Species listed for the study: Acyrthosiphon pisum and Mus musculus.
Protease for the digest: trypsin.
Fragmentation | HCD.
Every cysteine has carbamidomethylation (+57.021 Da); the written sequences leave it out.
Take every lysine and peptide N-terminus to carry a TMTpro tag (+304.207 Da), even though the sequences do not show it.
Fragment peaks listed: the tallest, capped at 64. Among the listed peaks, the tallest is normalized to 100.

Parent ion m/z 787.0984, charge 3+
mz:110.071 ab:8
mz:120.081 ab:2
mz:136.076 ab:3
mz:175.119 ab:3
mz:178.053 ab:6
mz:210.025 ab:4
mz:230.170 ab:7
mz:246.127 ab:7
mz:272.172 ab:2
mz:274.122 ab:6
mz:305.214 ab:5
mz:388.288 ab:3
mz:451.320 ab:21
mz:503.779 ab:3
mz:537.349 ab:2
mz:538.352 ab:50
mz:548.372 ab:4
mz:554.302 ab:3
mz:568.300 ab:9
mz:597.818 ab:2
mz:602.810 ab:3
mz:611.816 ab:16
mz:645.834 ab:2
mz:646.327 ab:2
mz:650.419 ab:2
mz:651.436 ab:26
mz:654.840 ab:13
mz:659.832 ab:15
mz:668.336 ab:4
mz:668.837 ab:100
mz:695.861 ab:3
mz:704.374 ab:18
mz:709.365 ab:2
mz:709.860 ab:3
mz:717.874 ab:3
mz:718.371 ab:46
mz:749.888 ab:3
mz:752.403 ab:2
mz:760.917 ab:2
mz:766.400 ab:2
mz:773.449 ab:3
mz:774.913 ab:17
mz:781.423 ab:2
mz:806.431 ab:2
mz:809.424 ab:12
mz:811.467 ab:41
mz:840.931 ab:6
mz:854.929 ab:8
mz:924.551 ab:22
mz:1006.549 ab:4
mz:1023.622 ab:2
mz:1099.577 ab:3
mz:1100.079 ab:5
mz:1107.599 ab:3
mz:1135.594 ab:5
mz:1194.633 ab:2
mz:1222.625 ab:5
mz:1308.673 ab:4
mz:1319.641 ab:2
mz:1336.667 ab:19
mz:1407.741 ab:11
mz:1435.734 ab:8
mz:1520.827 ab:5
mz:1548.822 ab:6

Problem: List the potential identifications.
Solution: RETVSEESNVLCLSK (99%)

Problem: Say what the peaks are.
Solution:
y(1) 451.320
y(2) 538.352
y(3) 651.436
y(4) 811.467
y(5) 924.551
y(6) 1023.622
b(6) 1006.549
b(6)++ 503.779
b(7) 1135.594
b(7)++ 568.300
b(8) 1222.625
b(8)++ 611.816
b(9) 1336.667
b(9)++ 668.837
b(10) 1435.734
b(10)++ 718.371
b(11) 1548.822
b(11)++ 774.913
b(12)++ 854.929
b(4)-NH3 773.449
b(8)-H2O++ 602.810
b(9)-NH3 1319.641
b(9)-H2O++ 659.832
b(10)-H2O++ 709.365
b(10)-NH3++ 709.860
b(11)-NH3++ 766.400
a(7) 1107.599
a(8) 1194.633
a(9) 1308.673
a(10) 1407.741
a(11) 1520.827
parent-NH3+++ 781.423
internal-LC-CO 246.127
internal-LC 274.122
whole tag 305.214

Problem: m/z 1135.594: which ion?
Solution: mz=1135.594; ion=b(7); description=the first 7 residues (RETVSEE), charge 1+

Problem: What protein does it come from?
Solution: Elongation factor 2 (Eef2, P58252, Mus musculus), residues 580 to 594.

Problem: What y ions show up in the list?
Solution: y1, y2, y3, y4, y5 and y6.

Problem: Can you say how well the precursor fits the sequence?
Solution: Theoretical m/z = 787.0976, thus error = +1.0 ppm.